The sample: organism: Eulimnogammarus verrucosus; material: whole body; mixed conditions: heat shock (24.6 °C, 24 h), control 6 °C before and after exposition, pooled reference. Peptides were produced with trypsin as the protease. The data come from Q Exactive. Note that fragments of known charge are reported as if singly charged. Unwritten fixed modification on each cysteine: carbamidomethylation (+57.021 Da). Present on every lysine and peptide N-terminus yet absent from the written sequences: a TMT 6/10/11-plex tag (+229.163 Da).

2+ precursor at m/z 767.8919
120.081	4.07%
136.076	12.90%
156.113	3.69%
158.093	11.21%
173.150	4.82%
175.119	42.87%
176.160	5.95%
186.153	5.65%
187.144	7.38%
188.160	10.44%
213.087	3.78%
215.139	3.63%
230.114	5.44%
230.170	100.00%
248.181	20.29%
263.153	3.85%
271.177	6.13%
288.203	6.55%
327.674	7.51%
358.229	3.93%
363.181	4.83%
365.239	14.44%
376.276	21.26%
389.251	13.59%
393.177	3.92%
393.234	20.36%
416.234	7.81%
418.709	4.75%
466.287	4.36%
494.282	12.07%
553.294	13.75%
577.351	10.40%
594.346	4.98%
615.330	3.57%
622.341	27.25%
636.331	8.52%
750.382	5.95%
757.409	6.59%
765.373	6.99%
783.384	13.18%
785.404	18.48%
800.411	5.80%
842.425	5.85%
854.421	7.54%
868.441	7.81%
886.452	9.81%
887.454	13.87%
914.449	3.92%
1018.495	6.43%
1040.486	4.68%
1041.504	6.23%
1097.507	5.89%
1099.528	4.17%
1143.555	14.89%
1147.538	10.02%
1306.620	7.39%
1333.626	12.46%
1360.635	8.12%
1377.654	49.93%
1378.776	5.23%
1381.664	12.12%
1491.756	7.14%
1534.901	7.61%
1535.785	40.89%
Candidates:
  YTQYTMETLR (very high)
Mods: only the fixed ones
Order not shown by the fragments: M6-E7
Peak labels:
136.076: imm Y
158.093: y1-NH3
175.119: y1
230.170: cleaved tag
271.177: y2-NH3
288.203: y2
365.239: a1
389.251: y3
393.177: internal TQY
393.234: b1
466.287: a2
494.282: b2
594.346: a3
622.341: b3
750.382: y6
757.409: a4
785.404: b4
868.441: b5-H2O
886.452: b5
1041.504: y8